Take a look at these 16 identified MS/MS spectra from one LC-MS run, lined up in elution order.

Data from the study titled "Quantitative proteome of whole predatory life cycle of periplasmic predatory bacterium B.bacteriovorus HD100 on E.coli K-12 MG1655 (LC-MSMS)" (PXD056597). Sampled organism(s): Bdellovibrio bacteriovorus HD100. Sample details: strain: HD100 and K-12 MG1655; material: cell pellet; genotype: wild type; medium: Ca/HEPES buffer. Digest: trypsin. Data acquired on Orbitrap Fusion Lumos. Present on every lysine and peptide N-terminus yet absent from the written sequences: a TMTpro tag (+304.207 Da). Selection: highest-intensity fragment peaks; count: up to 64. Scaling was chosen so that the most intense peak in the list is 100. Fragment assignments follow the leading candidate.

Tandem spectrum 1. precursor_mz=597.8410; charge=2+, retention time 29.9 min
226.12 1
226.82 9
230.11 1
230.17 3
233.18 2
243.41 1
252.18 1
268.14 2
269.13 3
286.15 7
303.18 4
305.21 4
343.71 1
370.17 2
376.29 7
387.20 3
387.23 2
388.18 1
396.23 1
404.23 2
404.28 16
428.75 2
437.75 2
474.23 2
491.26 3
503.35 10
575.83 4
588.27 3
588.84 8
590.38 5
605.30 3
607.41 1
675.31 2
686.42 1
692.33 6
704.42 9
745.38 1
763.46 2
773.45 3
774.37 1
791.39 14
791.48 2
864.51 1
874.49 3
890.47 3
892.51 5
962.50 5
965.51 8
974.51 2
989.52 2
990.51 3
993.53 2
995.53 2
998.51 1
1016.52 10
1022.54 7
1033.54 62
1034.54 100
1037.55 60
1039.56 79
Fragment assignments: {"y2-17": 286.15, "y2": 303.18, "cleaved tag": 305.21, "a1": 376.29, "y3-17": 387.20, "internal-VSNS": 388.18, "y3": 404.23, "b1": 404.28, "y4-17": 474.23, "y4": 491.26, "b2": 503.35, "y5-17": 588.27, "prec-18(2+)": 588.84, "b3": 590.38, "y5": 605.30, "y6-17": 675.31, "b4-18": 686.42, "y6": 692.33, "b4": 704.42, "b5-18": 773.45, "y7-17": 774.37, "a6": 864.51, "b6-18": 874.49, "b6": 892.51}
Rank 1: VVSNSTQR, 99%

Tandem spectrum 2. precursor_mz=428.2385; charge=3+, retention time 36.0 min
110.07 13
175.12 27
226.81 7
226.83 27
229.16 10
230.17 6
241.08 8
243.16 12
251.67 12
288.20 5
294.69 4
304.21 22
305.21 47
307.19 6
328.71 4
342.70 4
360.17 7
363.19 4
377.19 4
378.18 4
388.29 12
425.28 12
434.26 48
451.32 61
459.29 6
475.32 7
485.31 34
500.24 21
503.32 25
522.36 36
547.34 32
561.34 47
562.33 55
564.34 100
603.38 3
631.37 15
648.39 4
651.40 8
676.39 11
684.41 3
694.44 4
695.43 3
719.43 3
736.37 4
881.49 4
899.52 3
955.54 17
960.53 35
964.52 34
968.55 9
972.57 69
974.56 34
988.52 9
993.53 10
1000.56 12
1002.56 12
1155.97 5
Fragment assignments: {"immonium H": 110.07, "y1": 175.12, "cleaved tag": 305.21, "b3(2+)": 342.70, "b1": 434.26, "y4": 500.24, "b2": 547.34, "b3": 684.41, "y6": 736.37}
Rank 1: ELHVGHMR, 90%

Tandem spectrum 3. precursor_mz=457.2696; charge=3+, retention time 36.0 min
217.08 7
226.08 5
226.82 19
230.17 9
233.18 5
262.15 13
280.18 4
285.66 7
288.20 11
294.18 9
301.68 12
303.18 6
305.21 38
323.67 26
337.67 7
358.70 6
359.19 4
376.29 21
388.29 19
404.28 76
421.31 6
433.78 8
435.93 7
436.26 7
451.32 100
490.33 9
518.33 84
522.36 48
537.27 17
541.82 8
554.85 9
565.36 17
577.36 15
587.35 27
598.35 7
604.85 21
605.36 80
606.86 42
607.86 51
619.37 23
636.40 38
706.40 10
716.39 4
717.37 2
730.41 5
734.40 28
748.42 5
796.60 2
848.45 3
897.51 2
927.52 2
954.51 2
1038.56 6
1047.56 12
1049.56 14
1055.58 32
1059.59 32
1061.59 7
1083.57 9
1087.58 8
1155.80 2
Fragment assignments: {"internal-SE": 217.08, "cleaved tag": 305.21, "a1": 376.29, "b1": 404.28, "y1": 451.32, "a2": 490.33, "b2": 518.33, "y2": 522.36, "a3": 577.36, "b3-18": 587.35, "b3": 605.36, "y3-17": 619.37, "y3": 636.40, "a4": 706.40, "b4-18": 716.39, "b4-17": 717.37, "b4": 734.40, "y4-17": 748.42, "b5": 848.45}
Rank 1: VNSENAK, 99%

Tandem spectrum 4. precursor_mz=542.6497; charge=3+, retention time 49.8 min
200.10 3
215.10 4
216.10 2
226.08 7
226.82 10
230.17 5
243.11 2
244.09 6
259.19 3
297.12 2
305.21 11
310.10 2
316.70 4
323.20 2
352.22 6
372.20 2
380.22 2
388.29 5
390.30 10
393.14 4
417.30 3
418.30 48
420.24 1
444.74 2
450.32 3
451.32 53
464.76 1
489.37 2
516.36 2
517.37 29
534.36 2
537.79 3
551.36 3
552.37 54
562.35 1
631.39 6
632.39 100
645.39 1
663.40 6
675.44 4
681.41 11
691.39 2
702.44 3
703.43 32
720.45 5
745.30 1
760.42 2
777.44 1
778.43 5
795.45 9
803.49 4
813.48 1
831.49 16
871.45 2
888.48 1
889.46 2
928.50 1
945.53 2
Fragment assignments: {"internal-AQ": 200.10, "internal-VD": 215.10, "internal-NE-28": 216.10, "internal-NE-18": 226.08, "internal-QN": 243.11, "internal-NE": 244.09, "cleaved tag": 305.21, "a1": 390.30, "b1": 418.30, "y1": 451.32, "a2": 489.37, "b2": 517.37, "y2-18": 534.36, "y2": 552.37, "b3": 632.39, "y3-18": 663.40, "a4": 675.44, "y3": 681.41, "b4": 703.43, "y4-18": 777.44, "y4-17": 778.43, "y4": 795.45, "a5": 803.49, "b5-18": 813.48, "b5": 831.49, "b6-17": 928.50, "b6": 945.53}
Rank 1: IVDAQNETK, 99%

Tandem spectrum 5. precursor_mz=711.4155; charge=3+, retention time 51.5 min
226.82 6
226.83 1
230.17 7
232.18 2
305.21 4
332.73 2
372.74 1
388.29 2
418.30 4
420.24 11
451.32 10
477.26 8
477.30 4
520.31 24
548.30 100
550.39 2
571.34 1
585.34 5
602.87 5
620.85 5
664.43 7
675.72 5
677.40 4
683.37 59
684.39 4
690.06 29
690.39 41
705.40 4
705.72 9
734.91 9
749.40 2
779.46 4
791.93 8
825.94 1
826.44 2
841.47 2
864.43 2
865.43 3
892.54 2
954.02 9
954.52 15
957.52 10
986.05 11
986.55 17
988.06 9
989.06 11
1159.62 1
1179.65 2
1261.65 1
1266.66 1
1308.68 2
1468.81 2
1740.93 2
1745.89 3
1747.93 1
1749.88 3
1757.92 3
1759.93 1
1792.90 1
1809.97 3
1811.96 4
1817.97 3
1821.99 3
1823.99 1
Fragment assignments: {"cleaved tag": 305.21, "y1": 451.32, "b3(2+)": 477.30, "y2": 550.39, "b5(2+)": 585.34, "b6(2+)": 620.85, "y3": 664.43, "b7(2+)": 677.40, "b8(2+)": 734.91, "y4": 779.46, "b9(2+)": 791.93, "b10(2+)": 841.47, "y5": 892.54, "y8": 1179.65, "b8": 1468.81}
Rank 1: TKDSEALDNVK, 90%

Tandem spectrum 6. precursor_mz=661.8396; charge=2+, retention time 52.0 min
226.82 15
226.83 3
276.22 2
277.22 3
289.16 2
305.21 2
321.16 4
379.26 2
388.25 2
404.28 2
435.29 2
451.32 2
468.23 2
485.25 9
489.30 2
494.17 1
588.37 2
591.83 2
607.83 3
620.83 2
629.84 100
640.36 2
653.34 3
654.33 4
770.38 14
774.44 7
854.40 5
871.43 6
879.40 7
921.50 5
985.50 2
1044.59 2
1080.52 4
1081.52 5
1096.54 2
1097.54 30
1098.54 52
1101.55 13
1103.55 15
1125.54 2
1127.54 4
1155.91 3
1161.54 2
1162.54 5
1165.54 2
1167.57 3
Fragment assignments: {"cleaved tag": 305.21, "y2-17": 321.16, "y3-17": 468.23, "y3": 485.25, "b2-64": 489.30, "b3-64": 588.37, "prec-64(2+)": 629.84, "y6": 770.38, "b5-64": 774.44, "y7-17": 854.40, "y7": 871.43, "b6-64": 921.50, "b6": 985.50}
Rank 1: M(ox)TVGEFYR, 90%

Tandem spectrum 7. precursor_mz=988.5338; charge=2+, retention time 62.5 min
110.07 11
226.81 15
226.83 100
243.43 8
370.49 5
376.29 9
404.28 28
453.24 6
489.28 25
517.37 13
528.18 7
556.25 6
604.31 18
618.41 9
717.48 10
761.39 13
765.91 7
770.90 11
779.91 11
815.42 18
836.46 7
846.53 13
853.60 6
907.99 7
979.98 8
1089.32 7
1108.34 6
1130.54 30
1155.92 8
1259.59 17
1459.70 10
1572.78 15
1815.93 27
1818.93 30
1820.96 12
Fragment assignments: {"a1": 376.29, "b1": 404.28, "y4": 489.28, "b2": 517.37, "y5": 604.31, "b3": 618.41, "b4": 717.48, "b5": 846.53, "y10": 1130.54, "y11": 1259.59, "y13": 1459.70, "y14": 1572.78}
Rank 1: VLTVEPVQSDDTNVR, 99%

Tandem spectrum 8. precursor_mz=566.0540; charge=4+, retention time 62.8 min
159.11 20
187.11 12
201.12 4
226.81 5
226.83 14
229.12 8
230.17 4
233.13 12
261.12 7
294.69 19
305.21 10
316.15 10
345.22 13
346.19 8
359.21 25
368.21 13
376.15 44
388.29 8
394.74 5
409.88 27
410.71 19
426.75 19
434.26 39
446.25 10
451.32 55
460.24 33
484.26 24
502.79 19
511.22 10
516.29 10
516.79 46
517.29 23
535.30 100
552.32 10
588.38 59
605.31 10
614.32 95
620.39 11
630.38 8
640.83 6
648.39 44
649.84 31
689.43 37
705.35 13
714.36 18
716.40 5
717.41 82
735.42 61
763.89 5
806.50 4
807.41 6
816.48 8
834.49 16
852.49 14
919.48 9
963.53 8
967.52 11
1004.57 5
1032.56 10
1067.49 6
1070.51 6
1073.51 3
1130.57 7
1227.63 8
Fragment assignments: {"internal-SV-28": 159.11, "internal-SV": 187.11, "internal-IS": 201.12, "internal-VE": 229.12, "internal-PY-28": 233.13, "internal-PY": 261.12, "y2(2+)": 294.69, "cleaved tag": 305.21, "internal-SVE": 316.15, "y3(2+)": 345.22, "internal-PYD": 376.15, "y7(3+)": 409.88, "y4(2+)": 426.75, "b1": 434.26, "y1": 451.32, "y5(2+)": 484.26, "b2-18": 517.29, "b2": 535.30, "y2": 588.38, "y7-18(2+)": 605.31, "y7(2+)": 614.32, "a3": 620.39, "b3-18": 630.38, "y8-18(2+)": 640.83, "b3": 648.39, "y8(2+)": 649.84, "y3": 689.43, "y9-18(2+)": 705.35, "y9(2+)": 714.36, "b4-18": 717.41, "b4": 735.42, "y10(2+)": 763.89, "a5": 806.50, "y11(2+)": 807.41, "b5-18": 816.48, "b5": 834.49, "y4": 852.49, "b6": 963.53, "y5": 967.52, "y6": 1130.57, "y7": 1227.63}
Rank 1: ETISVEAPYDYTHK, 99%

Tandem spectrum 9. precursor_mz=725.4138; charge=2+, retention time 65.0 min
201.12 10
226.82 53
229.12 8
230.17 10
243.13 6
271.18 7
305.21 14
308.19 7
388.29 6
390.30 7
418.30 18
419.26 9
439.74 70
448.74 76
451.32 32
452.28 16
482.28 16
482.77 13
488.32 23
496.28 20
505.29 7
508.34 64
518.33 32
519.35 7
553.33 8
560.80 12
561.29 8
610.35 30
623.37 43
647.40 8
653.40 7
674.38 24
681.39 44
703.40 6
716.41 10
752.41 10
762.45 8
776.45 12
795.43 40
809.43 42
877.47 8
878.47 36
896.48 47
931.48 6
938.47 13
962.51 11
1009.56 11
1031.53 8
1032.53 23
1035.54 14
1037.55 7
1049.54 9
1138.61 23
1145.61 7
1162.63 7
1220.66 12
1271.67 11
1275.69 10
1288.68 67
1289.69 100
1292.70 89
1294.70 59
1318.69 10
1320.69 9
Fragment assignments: {"y2-17": 271.18, "cleaved tag": 305.21, "a1": 390.30, "b1": 418.30, "y4": 488.32, "b2": 519.35, "b3": 647.40, "y6": 674.38, "prec-18(2+)": 716.41, "b4": 776.45, "y8": 931.48, "b6": 962.51, "b7-18": 1031.53, "y9": 1032.53, "b7": 1049.54, "b8-17": 1145.61, "b8": 1162.63}
Rank 1: LTQEGESLLR, 90%

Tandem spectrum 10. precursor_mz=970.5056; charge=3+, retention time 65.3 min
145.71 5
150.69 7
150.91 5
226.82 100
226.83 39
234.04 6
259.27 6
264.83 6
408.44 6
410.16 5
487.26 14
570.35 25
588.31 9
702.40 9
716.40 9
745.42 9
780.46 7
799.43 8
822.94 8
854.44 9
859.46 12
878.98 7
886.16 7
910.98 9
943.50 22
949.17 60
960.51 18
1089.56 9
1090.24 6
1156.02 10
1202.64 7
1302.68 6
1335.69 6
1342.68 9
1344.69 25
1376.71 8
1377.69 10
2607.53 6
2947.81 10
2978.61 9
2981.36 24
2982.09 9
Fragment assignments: {"y4": 487.26, "b5(2+)": 570.35, "y5": 588.31, "b7(2+)": 716.40, "b9(2+)": 854.44, "y8": 859.46, "b10(2+)": 910.98, "prec-64(3+)": 949.17, "y9": 960.51, "y10": 1089.56, "y11": 1202.64}
Rank 1: SSKLDYEM(ox)ELETGTLTPSQR, 90%

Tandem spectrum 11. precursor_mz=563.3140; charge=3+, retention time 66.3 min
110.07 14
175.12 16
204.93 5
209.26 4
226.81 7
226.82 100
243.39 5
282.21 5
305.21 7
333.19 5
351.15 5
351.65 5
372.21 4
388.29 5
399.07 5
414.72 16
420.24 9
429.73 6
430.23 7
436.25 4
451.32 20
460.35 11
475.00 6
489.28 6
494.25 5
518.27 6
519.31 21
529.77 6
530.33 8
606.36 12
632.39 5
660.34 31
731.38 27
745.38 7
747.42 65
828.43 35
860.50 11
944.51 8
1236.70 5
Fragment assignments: {"y1": 175.12, "cleaved tag": 305.21, "y3": 333.19, "y9(2+)": 414.72, "b1": 420.24, "y5": 489.28, "b2": 519.31, "b3": 632.39, "y7": 660.34, "y8": 731.38, "b4": 747.42, "y9": 828.43, "b5": 860.50}
Rank 1: DVLDLPAGNGVSAR, 99%

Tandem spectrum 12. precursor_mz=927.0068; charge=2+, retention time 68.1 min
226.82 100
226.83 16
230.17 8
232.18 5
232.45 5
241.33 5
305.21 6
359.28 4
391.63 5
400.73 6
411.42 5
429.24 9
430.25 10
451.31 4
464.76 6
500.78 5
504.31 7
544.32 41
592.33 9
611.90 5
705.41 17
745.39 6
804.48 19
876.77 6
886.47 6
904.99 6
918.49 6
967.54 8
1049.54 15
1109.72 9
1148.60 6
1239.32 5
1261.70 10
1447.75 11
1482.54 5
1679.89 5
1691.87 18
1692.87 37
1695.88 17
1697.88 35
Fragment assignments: {"cleaved tag": 305.21, "y5": 544.32, "b3": 592.33, "b4": 705.41, "b5": 804.48, "y8": 886.47, "prec-17(2+)": 918.49, "b6": 967.54, "y9": 1049.54, "y10": 1148.60, "y11": 1261.70, "y13": 1447.75}
Rank 1: TGELVYLNDAAVQR, 90%

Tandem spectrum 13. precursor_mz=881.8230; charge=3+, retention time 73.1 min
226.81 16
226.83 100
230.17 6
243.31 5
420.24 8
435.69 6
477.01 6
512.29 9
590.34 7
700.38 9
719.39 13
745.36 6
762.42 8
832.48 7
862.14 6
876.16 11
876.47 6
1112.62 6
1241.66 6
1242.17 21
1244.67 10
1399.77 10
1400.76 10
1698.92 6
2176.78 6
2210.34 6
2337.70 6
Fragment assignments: {"b1": 420.24, "y4": 512.29, "b3": 590.34, "y9(2+)": 700.38, "b4": 719.39, "b5": 832.48, "prec-17(3+)": 876.16, "y17(2+)": 1112.62, "y9": 1399.77, "y12": 1698.92}
Rank 1: DGIELLGLEPENKDIHSR, 90%

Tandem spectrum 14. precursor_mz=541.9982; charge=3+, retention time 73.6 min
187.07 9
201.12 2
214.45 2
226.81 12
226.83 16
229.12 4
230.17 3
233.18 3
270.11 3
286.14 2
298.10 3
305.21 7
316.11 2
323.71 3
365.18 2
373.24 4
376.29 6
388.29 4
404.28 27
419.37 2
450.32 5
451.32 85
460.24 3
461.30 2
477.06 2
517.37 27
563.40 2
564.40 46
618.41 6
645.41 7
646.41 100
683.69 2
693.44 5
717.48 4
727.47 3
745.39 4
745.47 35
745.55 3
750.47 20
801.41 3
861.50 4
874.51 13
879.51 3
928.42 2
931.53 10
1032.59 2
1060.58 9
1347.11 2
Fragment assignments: {"internal-EG": 187.07, "internal-EV-28": 201.12, "internal-EV": 229.12, "internal-VEG": 286.14, "internal-EGE-18": 298.10, "cleaved tag": 305.21, "internal-EGE": 316.11, "a1": 376.29, "b1": 404.28, "y1": 451.32, "b2": 517.37, "y2": 564.40, "a3": 618.41, "b3": 646.41, "y3": 693.44, "a4": 717.48, "b4-18": 727.47, "b4": 745.47, "y4": 750.47, "y5-18": 861.50, "b5": 874.51, "y5": 879.51, "b6": 931.53, "a7": 1032.59, "b7": 1060.58}
Rank 1: VLEVEGELK, 98%

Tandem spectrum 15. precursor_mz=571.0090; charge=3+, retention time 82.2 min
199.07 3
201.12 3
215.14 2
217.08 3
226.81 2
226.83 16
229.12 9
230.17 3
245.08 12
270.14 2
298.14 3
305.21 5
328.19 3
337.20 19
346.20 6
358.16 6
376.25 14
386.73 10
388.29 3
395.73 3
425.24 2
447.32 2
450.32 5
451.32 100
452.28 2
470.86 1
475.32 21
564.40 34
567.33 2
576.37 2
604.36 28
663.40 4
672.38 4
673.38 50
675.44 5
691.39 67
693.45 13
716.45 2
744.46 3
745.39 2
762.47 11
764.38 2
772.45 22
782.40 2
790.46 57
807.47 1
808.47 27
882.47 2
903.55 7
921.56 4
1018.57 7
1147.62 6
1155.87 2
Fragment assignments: {"internal-ES-18": 199.07, "internal-VE-28": 201.12, "internal-ES": 217.08, "internal-VE": 229.12, "internal-DE": 245.08, "cleaved tag": 305.21, "internal-VID": 328.19, "internal-IDE": 358.16, "b1": 376.25, "y4-18(2+)": 395.73, "a2": 447.32, "y1": 451.32, "b2": 475.32, "y2": 564.40, "a3": 576.37, "b3": 604.36, "a4": 663.40, "b4-18": 673.38, "y3-18": 675.44, "b4": 691.39, "y3": 693.45, "a5": 762.47, "b5-18": 772.45, "b5": 790.46, "y4": 808.47, "b6": 903.55, "y5": 921.56, "b7": 1018.57, "b8": 1147.62}
Rank 1: AVESVIDEIK, 99%

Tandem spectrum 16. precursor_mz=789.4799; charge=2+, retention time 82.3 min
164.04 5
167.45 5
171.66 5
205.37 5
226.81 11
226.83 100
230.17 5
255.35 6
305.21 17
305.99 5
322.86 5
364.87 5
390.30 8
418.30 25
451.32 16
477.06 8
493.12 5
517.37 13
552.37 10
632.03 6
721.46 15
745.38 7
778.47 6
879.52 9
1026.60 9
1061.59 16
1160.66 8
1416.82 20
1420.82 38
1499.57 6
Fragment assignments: {"cleaved tag": 305.21, "a1": 390.30, "b1": 418.30, "y1": 451.32, "b2": 517.37, "y2": 552.37, "b4": 721.46, "b5": 778.47, "b6": 879.52, "b7": 1026.60, "y7": 1061.59, "y8": 1160.66}
Rank 1: LVGFGTFTK, 99%